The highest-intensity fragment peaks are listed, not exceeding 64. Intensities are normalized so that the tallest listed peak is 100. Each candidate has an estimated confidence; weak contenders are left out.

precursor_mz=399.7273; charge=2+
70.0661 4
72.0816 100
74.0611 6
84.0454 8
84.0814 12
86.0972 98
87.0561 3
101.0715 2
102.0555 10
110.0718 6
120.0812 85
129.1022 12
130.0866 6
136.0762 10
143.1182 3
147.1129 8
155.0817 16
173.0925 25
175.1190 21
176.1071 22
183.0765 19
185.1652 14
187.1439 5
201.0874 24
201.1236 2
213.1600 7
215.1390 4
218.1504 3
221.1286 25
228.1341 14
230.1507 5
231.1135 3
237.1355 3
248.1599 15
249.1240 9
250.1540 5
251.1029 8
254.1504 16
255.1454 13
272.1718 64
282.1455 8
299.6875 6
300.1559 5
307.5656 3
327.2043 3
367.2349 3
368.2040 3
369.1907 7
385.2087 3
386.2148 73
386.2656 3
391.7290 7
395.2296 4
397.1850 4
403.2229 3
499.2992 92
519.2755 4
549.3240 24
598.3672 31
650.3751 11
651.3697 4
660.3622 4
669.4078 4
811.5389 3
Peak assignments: 175.12 -> y1, 272.17 -> y2, 386.21 -> y3, 499.30 -> y4, 250.15 -> y4(2+), 598.37 -> y5, 299.69 -> y5(2+), 669.41 -> y6, 201.09 -> b2, 300.16 -> b3, 255.15 -> y2-17, 368.20 -> y3-18, 369.19 -> y3-17, 183.08 -> b2-18, 282.15 -> b3-18, 395.23 -> b4-18, 102.06 -> a1, 173.09 -> a2, 185.17 -> VL-28 internal, 213.16 -> VL internal, 228.13 -> LN internal, 327.20 -> VLN internal, 70.07 -> Imm-P, 72.08 -> Imm-V, 84.05 -> Imm-E-18, 86.10 -> Imm-L/I, 87.06 -> Imm-N
Candidate peptides:
* EAVLNPR (0.99)
Modified residues: none
Elemental formula: C34H59N11O11
Monoisotopic mass: 797.4396 Da
Mass error: +0.6 ppm
Bond coverage: 6 of 6
Observed mass: 797.440 Da

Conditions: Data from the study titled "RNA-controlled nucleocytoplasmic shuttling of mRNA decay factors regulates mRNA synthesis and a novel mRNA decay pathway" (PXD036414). The analysed material came from Saccharomyces cerevisiae. Recorded for this sample: treatment: anti-FLAG pull-down (bait Xrn1-FLAG); extract: SDS-PAGE in-gel tryptic digest. Proteins were digested with trypsin. Tandem mass spectra were obtained on Q Exactive by means of HCD fragmentation.